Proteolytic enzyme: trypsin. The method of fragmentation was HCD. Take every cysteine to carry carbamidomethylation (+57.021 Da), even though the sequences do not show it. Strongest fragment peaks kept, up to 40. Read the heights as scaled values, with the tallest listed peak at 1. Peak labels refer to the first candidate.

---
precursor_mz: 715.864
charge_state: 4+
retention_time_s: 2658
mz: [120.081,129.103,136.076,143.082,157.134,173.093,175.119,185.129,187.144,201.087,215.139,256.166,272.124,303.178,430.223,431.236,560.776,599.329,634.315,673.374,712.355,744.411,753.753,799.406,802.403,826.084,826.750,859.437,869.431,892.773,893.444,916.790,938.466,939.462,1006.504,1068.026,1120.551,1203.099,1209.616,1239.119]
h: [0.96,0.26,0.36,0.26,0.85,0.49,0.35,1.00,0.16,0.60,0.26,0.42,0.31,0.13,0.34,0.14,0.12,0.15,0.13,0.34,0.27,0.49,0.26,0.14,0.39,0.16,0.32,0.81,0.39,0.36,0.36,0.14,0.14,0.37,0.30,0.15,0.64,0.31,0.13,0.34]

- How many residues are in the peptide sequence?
  The peptide is 26 residues long.

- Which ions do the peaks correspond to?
  175.119 [y1], 303.178 [y2], 431.236 [y3], 673.374 [y5], 744.411 [y6], 859.437 [y7], 430.223 [y7++], 1006.504 [y8], 1120.551 [y9], 560.776 [y9++], 634.315 [y10++], 939.462 [y16++], 1068.026 [y18++], 712.355 [y18+++], 1203.099 [y21++], 802.403 [y21+++], 826.084 [y22+++], 892.773 [y24+++], 185.129 [b2], 256.166 [b3], 157.134 [a2], 143.082 [int AA], 173.093 [int AE-CO], 201.087 [int AE], 272.124 [int AAE], 120.081 [imm. F]

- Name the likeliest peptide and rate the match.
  {"LAAEAGNVTRPPTDLSFNFDANKQQR": "very strong, 99%"}

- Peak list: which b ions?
  b2 and b3.

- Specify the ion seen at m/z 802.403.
  m/z 802.403 is assigned as y21+++, that is, the last 21 residues (GNVTRPPTDLSFNFDANKQQR), charge 3+.

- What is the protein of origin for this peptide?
  Dystrobrevin beta (DTNB, O60941, Homo sapiens), residues 412 to 437.

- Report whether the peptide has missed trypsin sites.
  1 missed: after K23.